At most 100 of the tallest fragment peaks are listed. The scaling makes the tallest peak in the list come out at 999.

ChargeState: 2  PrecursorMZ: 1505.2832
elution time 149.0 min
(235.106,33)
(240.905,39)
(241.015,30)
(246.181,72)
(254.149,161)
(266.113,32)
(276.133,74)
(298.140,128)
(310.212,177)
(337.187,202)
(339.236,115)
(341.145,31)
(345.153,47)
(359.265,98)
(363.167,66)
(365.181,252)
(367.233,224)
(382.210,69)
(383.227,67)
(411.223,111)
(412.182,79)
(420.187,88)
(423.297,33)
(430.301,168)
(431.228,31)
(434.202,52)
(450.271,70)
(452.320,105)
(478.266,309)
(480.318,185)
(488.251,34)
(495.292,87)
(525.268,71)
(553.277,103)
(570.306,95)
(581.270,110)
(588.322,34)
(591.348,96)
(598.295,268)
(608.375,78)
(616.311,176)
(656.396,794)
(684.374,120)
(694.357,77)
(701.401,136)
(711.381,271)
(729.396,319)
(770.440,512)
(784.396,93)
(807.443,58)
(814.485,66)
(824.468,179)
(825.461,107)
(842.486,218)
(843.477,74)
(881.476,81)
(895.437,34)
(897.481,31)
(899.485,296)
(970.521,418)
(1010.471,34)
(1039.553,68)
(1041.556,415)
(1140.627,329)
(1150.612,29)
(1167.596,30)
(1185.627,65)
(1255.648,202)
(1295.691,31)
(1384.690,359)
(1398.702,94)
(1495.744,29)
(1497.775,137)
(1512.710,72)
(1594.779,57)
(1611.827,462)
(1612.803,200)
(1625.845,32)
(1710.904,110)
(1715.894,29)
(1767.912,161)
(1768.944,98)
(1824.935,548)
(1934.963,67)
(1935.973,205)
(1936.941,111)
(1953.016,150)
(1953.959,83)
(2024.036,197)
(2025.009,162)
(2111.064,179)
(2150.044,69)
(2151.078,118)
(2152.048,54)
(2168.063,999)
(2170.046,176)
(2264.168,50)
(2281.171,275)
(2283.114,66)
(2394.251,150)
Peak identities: 246.181 = y_2 +VK | 359.265 = y_3 +I | 430.301 = y_4 +A | 656.396 = y_6 +PE | 770.440 = y_7 +N | 970.521 = y_9 +AE | 1041.556 = y_10 +A | 1140.627 = y_11 +V | 1255.648 = y_12 +D | 1384.690 = y_13 +E | 1497.775 = y_14 +I | 1611.827 = y_15 +N | 1710.904 = y_16 +V | 1767.912 = y_17 +G | 1824.935 = y_18 +G | 1953.016 = y_19 +Q | 2024.036 = y_20 +A | 2168.063 = y_22 +GS | 2281.171 = y_23 +I | 2394.251 = y_24 +L | 1295.691 = y_26 2+ +PV | 235.106 = b_2 +SF | 363.167 = b_3 +Q | 420.187 = b_4 +G | 616.311 = b_6 +PV | 729.396 = b_7 +L | 842.486 = b_8 +I | 899.485 = b_9 +G | 1185.627 = b_12 +SAQ | 1625.845 = b_17 | 2111.064 = b_22 | 1594.779 = y_15-NH3 | 1934.963 = y_19-H2O | 1935.973 = y_19-NH3 | 2150.044 = y_22-H2O | 2151.078 = y_22-NH3 | 2264.168 = y_23-NH3 | 345.153 = b_3-H2O | 598.295 = b_6-H2O | 711.381 = b_7-H2O | 824.468 = b_8-H2O | 825.461 = b_8-NH3 | 881.476 = b_9-H2O | 1039.553 = b_11-H2O | 1167.596 = b_12-H2O | 1495.744 = b_16-NH3 | 701.401 = a_7 | 814.485 = a_8 | 254.149 = internal GPV | 276.133 = internal FQ | 298.140 = internal PEA | 310.212 = internal PVL | 341.145 = internal ENP | 367.233 = internal GPVL | 382.210 = internal QGPV | 411.223 = internal PEAI | 412.182 = internal AENP | 423.297 = internal PVLI | 480.318 = internal PVLIG
Assignment: SFQGPVLIGSAQGGVNIEDVAAENPEAIVK (99%)
Modified residues: none | Chemical formula: C132H213N35O45 | Precursor mass error: +2.1 ppm | Bonds covered: 25 of 29 | Protein's organism: Mus musculus | Observed mass: 3008.552 Da | Residues whose order the peaks leave open: S1-F2, P5-V6, P25-E26, V29-K30

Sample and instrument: The sample under study is from Mus musculus. Sample conditions: genotype: wild type. The digest was prepared with trypsin. The spectra come from Q Exactive Plus, and fragmentation was by HCD.